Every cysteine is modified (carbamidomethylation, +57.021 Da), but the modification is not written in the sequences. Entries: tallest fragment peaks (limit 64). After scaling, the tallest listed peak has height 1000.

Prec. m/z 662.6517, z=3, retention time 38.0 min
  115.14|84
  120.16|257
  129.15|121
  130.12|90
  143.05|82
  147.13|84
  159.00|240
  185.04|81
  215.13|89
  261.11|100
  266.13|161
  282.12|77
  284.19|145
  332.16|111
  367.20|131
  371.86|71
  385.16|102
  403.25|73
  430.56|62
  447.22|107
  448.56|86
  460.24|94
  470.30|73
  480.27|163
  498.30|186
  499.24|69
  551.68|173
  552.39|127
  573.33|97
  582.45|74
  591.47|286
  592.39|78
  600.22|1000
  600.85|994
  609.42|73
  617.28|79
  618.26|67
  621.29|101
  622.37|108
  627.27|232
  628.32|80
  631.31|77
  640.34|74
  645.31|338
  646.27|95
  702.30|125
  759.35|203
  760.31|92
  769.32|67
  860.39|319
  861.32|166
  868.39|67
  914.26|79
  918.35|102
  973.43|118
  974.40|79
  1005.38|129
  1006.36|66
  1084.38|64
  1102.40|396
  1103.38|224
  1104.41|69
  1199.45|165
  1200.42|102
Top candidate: WTNDYSM(+15.99)VLTGAAIYHK [98%]
Formula: C90H132N22O27S; Theoretical neutral mass: 1984.9353 Da; Precursor error: -1.0 ppm; Explained intensity: 37%; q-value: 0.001; Order taken from the database: T2-M7, A13-I14
Assigned peaks:
  147.13 y(1)+
  159.00 imm. W
  266.13 y(2)-H2O+
  284.19 y(2)+
  385.16 b(3)-NH3+
  447.22 y(3)+
  498.30 b(8)-H2O++
  600.22 y(16)+++
  631.31 y(5)+
  645.31 y(12)-H2O++ or y(12)-NH3++
  702.30 y(6)+
  759.35 y(7)+
  760.31 y(7)+ 13C
  860.39 y(8)+
  861.32 y(8)+ 13C
  914.26 b(7)+
  973.43 y(9)+
  974.40 y(9)+ 13C

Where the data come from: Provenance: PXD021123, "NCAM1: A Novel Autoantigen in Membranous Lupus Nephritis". The sample material stems from Homo sapiens. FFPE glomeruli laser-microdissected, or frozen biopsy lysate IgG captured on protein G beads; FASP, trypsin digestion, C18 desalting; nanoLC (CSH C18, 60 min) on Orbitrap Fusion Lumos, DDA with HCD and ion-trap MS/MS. Sample conditions: material: frozen kidney biopsy tissue; extract: IgG co-immunoprecipitation (protein G beads). The sample was digested using trypsin. These spectra were measured on Orbitrap Fusion Lumos. The fragment scans are low resolution (about ±0.5 m/z).